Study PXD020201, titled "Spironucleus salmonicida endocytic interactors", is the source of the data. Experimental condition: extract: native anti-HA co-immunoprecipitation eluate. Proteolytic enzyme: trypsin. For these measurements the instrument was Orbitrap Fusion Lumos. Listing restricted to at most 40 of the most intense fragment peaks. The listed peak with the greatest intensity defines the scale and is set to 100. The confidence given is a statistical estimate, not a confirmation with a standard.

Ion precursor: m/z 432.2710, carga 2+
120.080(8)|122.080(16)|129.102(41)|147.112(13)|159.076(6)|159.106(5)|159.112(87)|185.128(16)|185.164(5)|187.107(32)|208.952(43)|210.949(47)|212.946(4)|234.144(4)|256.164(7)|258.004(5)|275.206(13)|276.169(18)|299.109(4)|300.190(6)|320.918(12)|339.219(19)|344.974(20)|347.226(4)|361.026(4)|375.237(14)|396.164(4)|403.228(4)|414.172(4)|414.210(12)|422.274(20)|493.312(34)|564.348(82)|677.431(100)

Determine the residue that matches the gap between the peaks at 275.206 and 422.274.
They sit 147.068 apart, and that matches phenylalanine (F) (residue mass 147.068).

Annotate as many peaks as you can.
- immonium F, 120.080
- y1-H2O, 129.102
- y1, 147.112
- a2, 159.112
- int(IA), 185.128
- b2, 187.107
- int(IAA), 256.164
- y2, 275.206
- int(FK), 276.169
- b3, 300.190
- y6++, 339.219
- y3, 422.274
- y4, 493.312
- y5, 564.348
- y6, 677.431

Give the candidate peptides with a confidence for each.
SVIAAFKK - 99%

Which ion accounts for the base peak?
That peak, m/z 677.431, is y6: the last 6 residues (IAAFKK), charge 1+.

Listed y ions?
y1, y2, y3, y4, y5 and y6.

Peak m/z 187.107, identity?
The signal at m/z 187.107 is annotated b2: the first 2 residues (SV), charge 1+.

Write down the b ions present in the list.
b2 and b3.